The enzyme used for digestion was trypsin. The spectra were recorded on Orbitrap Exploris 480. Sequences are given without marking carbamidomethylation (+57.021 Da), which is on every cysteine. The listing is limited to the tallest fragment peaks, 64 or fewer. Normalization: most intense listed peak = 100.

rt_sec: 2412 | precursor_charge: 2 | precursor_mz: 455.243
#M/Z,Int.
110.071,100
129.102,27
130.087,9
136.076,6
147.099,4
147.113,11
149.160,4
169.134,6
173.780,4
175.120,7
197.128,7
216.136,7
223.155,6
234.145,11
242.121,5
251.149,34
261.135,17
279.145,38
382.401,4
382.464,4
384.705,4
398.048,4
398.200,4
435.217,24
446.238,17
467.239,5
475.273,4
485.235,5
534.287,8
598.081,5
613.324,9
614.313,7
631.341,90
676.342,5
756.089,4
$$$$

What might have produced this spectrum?
- [Formyl]-LHPVSNSK	85%

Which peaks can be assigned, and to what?
immonium H = 110.071, y6 = 631.341, b2 = 279.145, a2 = 251.149, y1-H2O = 129.102, y4 = 435.217, b2-H2O = 261.135, p-H2O(2+) = 446.238, y1 = 147.113, y2 = 234.145, y6-H2O = 613.324, y1-NH3 = 130.087, y5 = 534.287, y2-H2O = 216.136, y6-NH3 = 614.313, internal PV = 197.128, internal PV-CO = 169.134, internal PVSNS = 485.235, b6 = 676.342, internal PVSN = 398.200, b4 = 475.273, y7(2+) = 384.705

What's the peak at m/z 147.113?
m/z 147.113 is labelled y1, which refers to the last residue (K), charge 1+.

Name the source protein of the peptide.
Mitochondrial import inner membrane translocase subunit TIM21 (TIM21, P53220), residues 220 to 227.